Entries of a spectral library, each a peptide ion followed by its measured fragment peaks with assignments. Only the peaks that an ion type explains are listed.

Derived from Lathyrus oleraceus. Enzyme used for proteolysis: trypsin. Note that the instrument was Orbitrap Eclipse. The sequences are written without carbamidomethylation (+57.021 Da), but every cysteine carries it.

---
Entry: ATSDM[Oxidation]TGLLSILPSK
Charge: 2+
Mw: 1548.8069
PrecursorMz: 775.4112
ms2:
  129.101: 36  # y1-H2O
  130.085: 23  # y1-NH3
  145.096: 59  # a2
  147.112: 65  # y1
  155.081: 29  # b2-H2O
  173.091: 58  # b2
  185.092: 25  # internal-PS
  216.134: 28  # y2-H2O
  234.144: 110  # y2
  242.113: 45  # b3-H2O
  263.070: 24  # internal-DM[Oxidation]
  304.114: 19  # internal-TSD
  313.187: 61  # y3-H2O
  331.198: 1000  # y3
  350.101: 42  # internal-SDM[Oxidation]
  357.140: 31  # b4-H2O
  375.151: 49  # b4
  426.272: 19  # y4-H2O
  444.283: 311  # y4
  451.150: 24  # internal-TSDM[Oxidation]
  458.190: 20  # b5-CH4SO
  504.178: 31  # b5-H2O
  522.186: 23  # b5
  557.367: 53  # y5
  579.338: 21  # y11-H2O^2
  605.226: 31  # b6-H2O
  644.399: 214  # y6
  662.249: 21  # b7-H2O
  757.484: 198  # y7
  766.407: 66  # precursor-H2O^2
  793.347: 37  # b8
  870.570: 80  # y8
  888.420: 52  # b9-H2O
  906.428: 38  # b9
  927.591: 307  # y9
  1010.626: 31  # y10-H2O
  1028.639: 238  # y10
  1088.533: 30  # b11-H2O
  1111.674: 35  # y11-CH4SO
  1175.675: 61  # y11
  1201.623: 22  # b12-H2O
  1226.709: 24  # y12-CH4SO
  1290.701: 40  # y12
  1313.739: 32  # y13-CH4SO
  1377.735: 51  # y13
Probability: 0.99

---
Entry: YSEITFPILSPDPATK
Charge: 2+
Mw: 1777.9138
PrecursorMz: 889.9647
ms2:
  120.080: 21  # immonium F
  136.075: 90  # immonium Y
  183.149: 33  # internal-PI-CO
  197.128: 37  # internal-IT-H2O
  199.071: 23  # internal-SE-H2O
  211.144: 25  # internal-PI
  215.139: 40  # internal-IT
  217.081: 41  # internal-SE
  223.107: 38  # a2
  233.092: 94  # b2-H2O
  248.160: 36  # y2
  249.123: 23  # internal-TF
  251.102: 56  # b2
  324.228: 29  # internal-PIL
  330.165: 47  # internal-SEI
  362.135: 248  # b3-H2O
  380.146: 160  # b3
  398.240: 24  # y4-H2O
  411.261: 29  # internal-PILS
  413.202: 82  # internal-LSPD
  416.250: 391  # y4
  431.213: 23  # internal-SEIT
  465.233: 47  # a4
  493.229: 42  # b4
  519.795: 25  # y10^2
  520.296: 27  # y10^2 isotope
  576.268: 59  # b5-H2O
  594.277: 46  # b5
  623.340: 81  # internal-PILSPD
  628.330: 208  # y6
  715.362: 197  # y7
  723.335: 46  # b6-H2O
  741.346: 28  # b6
  828.447: 120  # y8
  941.531: 40  # y9
  942.531: 42  # y9 isotope
  1020.573: 28  # y10-H2O
  1021.570: 29  # y10-H2O isotope
  1038.583: 775  # y10
  1039.585: 1000  # y10 isotope
  1185.651: 143  # y11
  1286.700: 130  # y12
Probability: 0.99

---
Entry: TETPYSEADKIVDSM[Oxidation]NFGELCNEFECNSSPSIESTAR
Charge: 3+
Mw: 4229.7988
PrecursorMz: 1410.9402
ms2:
  120.080: 22  # immonium F
  175.118: 101  # y1
  203.102: 116  # a2
  231.097: 164  # b2
  233.128: 84  # internal-PY-CO
  244.092: 36  # internal-NE
  246.156: 53  # y2
  261.123: 43  # internal-PY
  275.081: 67  # internal-CN
  330.144: 24  # internal-PYS-H2O
  332.145: 73  # b3
  347.204: 57  # y3
  348.155: 47  # internal-PYS
  391.160: 24  # internal-NEF
  404.124: 75  # internal-CNE
  434.236: 273  # y4
  477.198: 35  # internal-PYSE
  517.210: 27  # internal-ELCN
  545.269: 26  # y5-H2O
  548.235: 29  # internal-PYSEA
  563.279: 316  # y5
  592.259: 23  # b5
  661.283: 30  # b6-H2O
  663.262: 86  # internal-PYSEAD
  676.364: 78  # y6
  763.394: 76  # y7
  790.331: 36  # b7-H2O
  842.438: 31  # y8-H2O
  843.420: 28  # y8-NH3
  860.449: 1000  # y8
  879.371: 35  # b8
  947.480: 346  # y9
  994.401: 43  # b9
  1034.511: 263  # y10
  1122.490: 42  # b10
  1131.538: 31  # y11-NH3
  1148.555: 212  # y11
  1217.560: 42  # b11-H2O
  1235.578: 101  # b11
  1308.588: 300  # y12
  1334.647: 111  # b12
  1419.613: 38  # y13-H2O
  1437.629: 214  # y13
  1449.666: 71  # b13
  1584.694: 125  # y14
  1827.777: 30  # y16
Probability: 0.99

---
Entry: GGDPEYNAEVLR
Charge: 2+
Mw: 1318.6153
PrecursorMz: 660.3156
ms2:
  102.055: 19  # immonium E
  115.050: 38  # b2
  136.075: 44  # immonium Y
  158.093: 17  # y1-NH3
  175.119: 126  # y1
  185.092: 34  # internal-DP-CO
  199.108: 189  # internal-PE-CO
  213.087: 31  # internal-DP
  227.103: 312  # internal-PE
  230.077: 80  # b3
  288.203: 63  # y2
  327.130: 50  # b4
  342.130: 34  # internal-DPE
  387.272: 94  # y3
  390.166: 82  # internal-PEY
  438.163: 38  # b5-H2O
  456.174: 70  # b5
  504.209: 27  # internal-PEYN
  516.315: 138  # y4
  536.775: 119  # y9-H2O^2
  537.267: 64  # y9-NH3^2
  545.781: 1000  # y9^2
  575.244: 24  # internal-PEYNA
  587.352: 242  # y5
  603.294: 43  # y10^2
  619.238: 67  # b6
  651.307: 37  # precursor-H2O^2
  684.368: 45  # y6-NH3
  701.394: 539  # y6
  716.253: 17  # b7-NH3
  847.437: 27  # y7-NH3
  864.457: 887  # y7
  975.488: 48  # y8-H2O
  993.499: 427  # y8
  1090.551: 270  # y9
Probability: 0.99

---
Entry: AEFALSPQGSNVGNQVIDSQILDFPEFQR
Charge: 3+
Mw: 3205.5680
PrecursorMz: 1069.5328
ms2:
  120.080: 213  # immonium F
  175.119: 152  # y1
  201.087: 132  # b2
  226.118: 74  # internal-PQ
  227.102: 73  # internal-PE
  229.119: 71  # internal-ID
  303.178: 84  # y2
  348.155: 325  # b3
  391.198: 74  # a4
  399.198: 76  # internal-VGNQ
  419.193: 267  # b4
  444.210: 78  # internal-IDSQ
  450.247: 148  # y3
  504.285: 81  # a5
  532.277: 219  # b5
  583.285: 189  # internal-PQGSNV
  601.298: 137  # b6-H2O
  619.309: 236  # b6
  659.320: 80  # y5-NH3
  676.343: 1000  # y5
  823.412: 977  # y6
  938.440: 722  # y7
  1033.506: 84  # y8-H2O
  1051.522: 990  # y8
  1164.605: 439  # y9
  1201.592: 125  # b12
  1292.667: 122  # y10
  1294.642: 81  # y23^2
  1379.686: 217  # y11
  1494.724: 256  # y12
  1607.807: 174  # y13
Probability: 0.99